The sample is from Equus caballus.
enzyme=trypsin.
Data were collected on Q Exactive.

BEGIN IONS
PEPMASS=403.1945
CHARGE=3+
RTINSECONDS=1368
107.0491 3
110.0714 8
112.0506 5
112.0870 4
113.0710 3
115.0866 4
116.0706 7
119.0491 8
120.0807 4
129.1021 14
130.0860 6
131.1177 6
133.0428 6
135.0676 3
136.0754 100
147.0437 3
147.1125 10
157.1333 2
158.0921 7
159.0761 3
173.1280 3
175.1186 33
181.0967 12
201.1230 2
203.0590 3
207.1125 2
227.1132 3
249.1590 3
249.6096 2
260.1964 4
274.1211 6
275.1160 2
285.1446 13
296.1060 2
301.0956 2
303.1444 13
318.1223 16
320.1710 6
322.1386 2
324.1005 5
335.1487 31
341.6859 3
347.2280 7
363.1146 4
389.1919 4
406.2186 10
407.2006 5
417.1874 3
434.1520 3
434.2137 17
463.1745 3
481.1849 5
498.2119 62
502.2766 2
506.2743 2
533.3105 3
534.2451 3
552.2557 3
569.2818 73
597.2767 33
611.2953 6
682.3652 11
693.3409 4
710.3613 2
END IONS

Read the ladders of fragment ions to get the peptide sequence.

The precursor at m/z 403.1945, charge 3+, has a neutral mass of 1206.562 Da.

The y series is read from the C-terminus and starts from water plus a proton (19.018):
y1 175.1186: +156.1008 = R
y2 335.1487: +160.0301 = C(+57.02)
y3 498.2119: +163.0632 = Y
y4 611.2953: +113.0834 = L/I
Going from the last y ion to the whole peptide (MH+): 596.27 = a stretch of undetermined residues

b series (read from the N-terminus; start 1.007, a proton):
b2 320.1710: +319.1637 = possibly R + Y (order not shown)
b ion 434.2137: +114.0427 = a mass that would fit N, or G + G
b ion 597.2767: +163.0630 = Y
b ion 710.3613: +113.0846 = L/I
From the end of the b ladder to the whole peptide (MH+, less water): 479.20 = a stretch of undetermined residues

These steps get as far as {319.1637}{114.0427}YLYC(+57.02)R, leaving the gaps open. L is written for L/I.

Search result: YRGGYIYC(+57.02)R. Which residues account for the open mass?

319.1637 Da is YR, whose residues add up to 319.164.
114.0427 Da is GG, whose residues add up to 114.043.
Calculated mass 1206.560 Da; observed 1206.562 Da.

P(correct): 0.99
Labelled peaks: imm. R-NH3 = 112.0870 | imm. C(cam) = 133.0428 | imm. Y = 136.0754 | y1-NH3 = 158.0921 | y1 = 175.1186 | y3++ = 249.6096 | internal-YC(+57.02)-CO = 296.1060 | b2-NH3 = 303.1444 | y2-NH3 = 318.1223 | b2 = 320.1710 | internal-YC(+57.02) = 324.1005 | y2 = 335.1487 | a4 = 406.2186 | b4-NH3 = 417.1874 | b4 = 434.2137 | y3-NH3 = 481.1849 | y3 = 498.2119 | a5 = 569.2818 | b5 = 597.2767 | y4 = 611.2953 | a6 = 682.3652 | b6-NH3 = 693.3409 | b6 = 710.3613